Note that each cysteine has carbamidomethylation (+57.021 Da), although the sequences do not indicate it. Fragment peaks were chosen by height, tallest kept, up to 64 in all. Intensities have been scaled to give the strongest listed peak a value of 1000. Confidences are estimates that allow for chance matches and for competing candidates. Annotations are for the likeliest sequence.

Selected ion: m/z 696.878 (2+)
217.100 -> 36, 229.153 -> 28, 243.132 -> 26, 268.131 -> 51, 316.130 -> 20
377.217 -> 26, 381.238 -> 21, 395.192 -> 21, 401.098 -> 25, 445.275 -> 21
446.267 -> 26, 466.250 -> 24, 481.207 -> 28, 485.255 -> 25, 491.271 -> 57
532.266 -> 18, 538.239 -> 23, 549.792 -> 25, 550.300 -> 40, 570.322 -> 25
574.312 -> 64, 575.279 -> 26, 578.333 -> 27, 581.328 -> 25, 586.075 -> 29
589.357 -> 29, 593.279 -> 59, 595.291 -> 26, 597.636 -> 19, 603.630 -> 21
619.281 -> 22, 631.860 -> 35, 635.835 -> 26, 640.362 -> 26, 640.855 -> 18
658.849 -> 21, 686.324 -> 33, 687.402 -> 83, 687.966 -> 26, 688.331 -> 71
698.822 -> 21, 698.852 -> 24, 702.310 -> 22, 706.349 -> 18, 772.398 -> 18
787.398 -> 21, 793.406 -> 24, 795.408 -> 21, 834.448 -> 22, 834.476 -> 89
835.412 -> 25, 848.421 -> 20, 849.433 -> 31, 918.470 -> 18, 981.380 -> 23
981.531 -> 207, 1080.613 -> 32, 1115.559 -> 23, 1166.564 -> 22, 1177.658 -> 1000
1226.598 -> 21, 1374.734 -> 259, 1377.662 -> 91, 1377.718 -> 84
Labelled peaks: y4 446.267, y5 574.312, y6 687.402, y7 834.476, y8 981.531, y8 2+ 491.271, y9 1080.613, y10 1177.658, b6 706.349, b4-NH3 395.192, b10-H2O 1115.559
Potential peptides:
- NTPVFFIQDAIK, 99%
PTMs: none
Molecular formula: C66H101N15O18
Monoisotopic mass: 1391.7449 Da
Share of listed intensity explained: 48%
Bonds covered: 7 of 11
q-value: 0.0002
From protein: Catalase (Amuc_2070, B2UPA8)
Protein positions: 200-211
Taxon: Akkermansia muciniphila
Precursor neutral mass: 1391.741 Da
Residues the ladder does not order: N1-T2, D9-K12

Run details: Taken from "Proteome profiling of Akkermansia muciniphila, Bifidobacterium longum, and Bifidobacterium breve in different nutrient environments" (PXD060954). The sample under study is from Akkermansia muciniphila ATCC BAA-835. Sample conditions: strain: ATCC BAA-835; treatment: monoculture; medium: BHI base medium; material: cell pellet; time: 24 h. Proteins were proteolysed with trypsin. The instrument in this experiment was timsTOF Pro.